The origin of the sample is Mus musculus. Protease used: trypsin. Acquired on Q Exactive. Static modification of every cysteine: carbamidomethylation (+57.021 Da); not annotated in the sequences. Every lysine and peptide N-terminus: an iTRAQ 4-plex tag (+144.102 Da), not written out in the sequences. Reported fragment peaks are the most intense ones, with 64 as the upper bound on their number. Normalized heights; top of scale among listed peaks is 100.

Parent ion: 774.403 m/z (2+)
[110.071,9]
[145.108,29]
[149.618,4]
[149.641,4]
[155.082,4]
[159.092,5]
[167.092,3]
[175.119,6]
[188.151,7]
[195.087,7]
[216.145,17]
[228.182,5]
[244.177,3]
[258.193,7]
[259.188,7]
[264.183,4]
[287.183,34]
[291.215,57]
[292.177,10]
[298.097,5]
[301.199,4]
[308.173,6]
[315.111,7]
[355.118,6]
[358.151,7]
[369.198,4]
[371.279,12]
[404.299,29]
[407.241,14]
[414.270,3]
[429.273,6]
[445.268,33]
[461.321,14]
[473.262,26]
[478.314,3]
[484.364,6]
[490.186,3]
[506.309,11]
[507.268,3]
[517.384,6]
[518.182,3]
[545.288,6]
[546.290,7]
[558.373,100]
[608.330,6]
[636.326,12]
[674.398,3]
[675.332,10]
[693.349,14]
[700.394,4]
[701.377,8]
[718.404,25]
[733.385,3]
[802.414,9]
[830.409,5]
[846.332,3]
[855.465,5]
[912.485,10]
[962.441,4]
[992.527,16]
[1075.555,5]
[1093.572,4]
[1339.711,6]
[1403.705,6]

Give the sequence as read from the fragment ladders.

Precursor m/z 774.403, charge 2+, neutral mass 1546.791 Da.

y series | from C-terminus | start H2O + H+ (19.018):
y1 291.215: +272.197 = K(+144.10)
y2 404.299: +113.084 = L/I
y3 461.321: +57.022 = G
y4 558.373: +97.052 = P
y5 718.404: +160.031 = C(+57.02)
y6 855.465: +137.061 = H
y7 912.485: +57.020 = G
y8 1075.555: +163.070 = Y
From: last y ion; to: whole peptide (MH+); difference: 472.24 = an open gap

The b ions, taken from the N-terminus, build up from a proton (1.007):
b1 216.145: +215.138 = A with the terminal +144.10
b2 287.183: +71.038 = A
b3 473.262: +186.079 = W
b4 636.326: +163.064 = Y
b5 693.349: +57.023 = G
b6 830.409: +137.060 = H

Calculated mass 1546.796 Da; matched peptide AAWYGHCPGLK. Telling L from I takes more than these masses.

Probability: 0.99
Identified fragments:
  558.37 y4+
  291.22 y1+
  287.18 b2+
  445.27 a3+
  404.30 y2+
  145.11 cleaved tag
  473.26 b3+
  718.40 y5+
  216.15 b1+
  461.32 y3+
  693.35 b5+
  636.33 b4+
  675.33 b5-H2O+
  912.49 y7+
  110.07 Imm-H
  802.41 a6+
  701.38 y5-NH3+
  195.09 internal GH
  259.19 a2+
  358.15 internal YGH
  315.11 internal CPG
  188.15 a1+
  608.33 a4+
  355.12 internal GHC
  830.41 b6+
  855.47 y6+
  159.09 Imm-W
  1075.56 y8+
  298.10 internal HC
  155.08 internal PG
  518.18 internal YGHC
  167.09 internal GH-CO